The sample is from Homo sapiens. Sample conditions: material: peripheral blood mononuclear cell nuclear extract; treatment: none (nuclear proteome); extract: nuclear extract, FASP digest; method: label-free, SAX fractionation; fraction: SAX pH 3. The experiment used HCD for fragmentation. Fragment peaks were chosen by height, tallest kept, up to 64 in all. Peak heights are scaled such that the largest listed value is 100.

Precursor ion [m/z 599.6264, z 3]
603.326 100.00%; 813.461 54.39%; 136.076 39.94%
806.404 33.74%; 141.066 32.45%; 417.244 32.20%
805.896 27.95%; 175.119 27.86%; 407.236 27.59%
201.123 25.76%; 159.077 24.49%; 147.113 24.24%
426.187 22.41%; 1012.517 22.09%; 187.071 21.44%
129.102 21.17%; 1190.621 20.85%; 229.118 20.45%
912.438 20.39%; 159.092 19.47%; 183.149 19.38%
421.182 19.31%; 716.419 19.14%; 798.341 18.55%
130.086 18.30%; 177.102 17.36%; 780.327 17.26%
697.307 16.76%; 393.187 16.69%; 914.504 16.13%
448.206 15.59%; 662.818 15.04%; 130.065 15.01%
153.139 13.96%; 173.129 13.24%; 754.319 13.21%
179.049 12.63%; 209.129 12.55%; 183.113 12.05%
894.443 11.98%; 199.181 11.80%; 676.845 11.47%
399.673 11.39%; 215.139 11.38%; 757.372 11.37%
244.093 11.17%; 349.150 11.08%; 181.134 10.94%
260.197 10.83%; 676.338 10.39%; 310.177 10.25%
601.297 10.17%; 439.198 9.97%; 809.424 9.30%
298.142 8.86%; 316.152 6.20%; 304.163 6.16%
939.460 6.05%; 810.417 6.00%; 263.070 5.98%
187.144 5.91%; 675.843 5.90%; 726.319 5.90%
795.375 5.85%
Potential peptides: {"ADPEGHFETPIWIER": 0.99}
Modified residues: none
Monoisotopic mass: 1795.8529 Da
Bonds covered: 11 of 14
Protein: Neutral alpha-glucosidase AB (GANAB, Q14697)
Residues: 877-891
Protein's organism: Homo sapiens
Order taken from the database: A1-D2, E4-H6
Matched peaks:
y4 603.326
y6 813.461
y13²⁺+i 806.404
y3 417.244
y13²⁺ 805.896
y1 175.119
y6²⁺ 407.236
a2 159.077
b2 187.071
y9 1190.621
Imm-W 159.092
int(PEGH) 421.182
y5 716.419
y7 914.504
b7 754.319
y3²⁺ 209.129
y12²⁺ 757.372
y2 304.163
a7 726.319